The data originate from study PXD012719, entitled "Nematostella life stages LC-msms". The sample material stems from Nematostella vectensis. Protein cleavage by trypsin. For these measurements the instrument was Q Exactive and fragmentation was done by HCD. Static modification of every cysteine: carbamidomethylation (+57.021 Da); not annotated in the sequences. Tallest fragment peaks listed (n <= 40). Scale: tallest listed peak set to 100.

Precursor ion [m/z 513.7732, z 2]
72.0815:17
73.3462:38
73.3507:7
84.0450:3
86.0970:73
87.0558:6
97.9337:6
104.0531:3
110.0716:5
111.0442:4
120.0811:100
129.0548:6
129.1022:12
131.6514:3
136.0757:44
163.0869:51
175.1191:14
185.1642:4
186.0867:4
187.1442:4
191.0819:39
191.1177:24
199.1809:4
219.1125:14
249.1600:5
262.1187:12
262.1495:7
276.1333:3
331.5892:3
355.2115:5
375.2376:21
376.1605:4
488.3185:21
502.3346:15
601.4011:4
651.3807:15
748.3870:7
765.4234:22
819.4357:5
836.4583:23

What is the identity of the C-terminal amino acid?
It is arginine (R).

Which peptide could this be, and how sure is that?
[Carbamyl]-FANYILSR (90%)

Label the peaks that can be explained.
175.1191 y1, 262.1495 y2, 375.2376 y3, 488.3185 y4, 651.3807 y5, 765.4234 y6, 836.4583 y7, 191.0819 b1, 262.1187 b2, 376.1605 b3, 748.3870 y6-NH3, 819.4357 y7-NH3, 163.0869 a1, 186.0867 int. AN, 86.0970 imm(L/I), 87.0558 imm(N), 120.0811 imm(F), 136.0757 imm(Y)

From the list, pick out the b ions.
b1, b2 and b3.